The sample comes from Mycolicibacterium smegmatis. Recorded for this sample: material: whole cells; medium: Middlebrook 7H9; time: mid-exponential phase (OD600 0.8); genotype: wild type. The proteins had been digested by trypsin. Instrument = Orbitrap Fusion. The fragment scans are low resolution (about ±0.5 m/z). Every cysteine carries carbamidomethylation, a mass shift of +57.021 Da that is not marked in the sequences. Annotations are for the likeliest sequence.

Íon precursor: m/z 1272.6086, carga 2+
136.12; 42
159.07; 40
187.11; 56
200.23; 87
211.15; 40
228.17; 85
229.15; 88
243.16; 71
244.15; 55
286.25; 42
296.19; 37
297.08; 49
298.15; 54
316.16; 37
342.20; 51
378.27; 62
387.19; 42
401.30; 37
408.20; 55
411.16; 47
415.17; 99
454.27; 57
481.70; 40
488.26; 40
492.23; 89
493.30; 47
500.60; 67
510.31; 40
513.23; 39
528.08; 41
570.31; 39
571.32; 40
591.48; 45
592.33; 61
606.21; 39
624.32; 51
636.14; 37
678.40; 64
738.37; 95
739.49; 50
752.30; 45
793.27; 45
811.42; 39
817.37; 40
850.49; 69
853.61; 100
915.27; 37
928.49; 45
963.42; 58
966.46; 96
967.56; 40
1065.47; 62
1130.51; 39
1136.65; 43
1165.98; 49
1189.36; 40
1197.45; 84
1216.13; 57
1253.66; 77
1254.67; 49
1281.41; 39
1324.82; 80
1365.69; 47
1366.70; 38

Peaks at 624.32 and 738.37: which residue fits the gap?
The gap amounts to 114.05; the matching residue is asparagine (N) at residue mass 114.04.

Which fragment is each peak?
624.32 is y6, 738.37 is y7 +N, 966.46 is y9 +ID, 1136.65 is y11 +AV, 1324.82 is y13 +ST, 187.11 is b2 +SV, 286.25 is b3 +V, 415.17 is b4 +E, 928.49 is b9, 510.31 is b5-H2O, 811.42 is b8-H2O, 159.07 is a2, 1065.47 is y10 or y20²⁺, 136.12 is Y immonium, 739.49 is y7 13C, 967.56 is y9 13C

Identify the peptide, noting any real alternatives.
SVVELEDGVYESTAVIDNGSFGTR
Confidence in the match: confident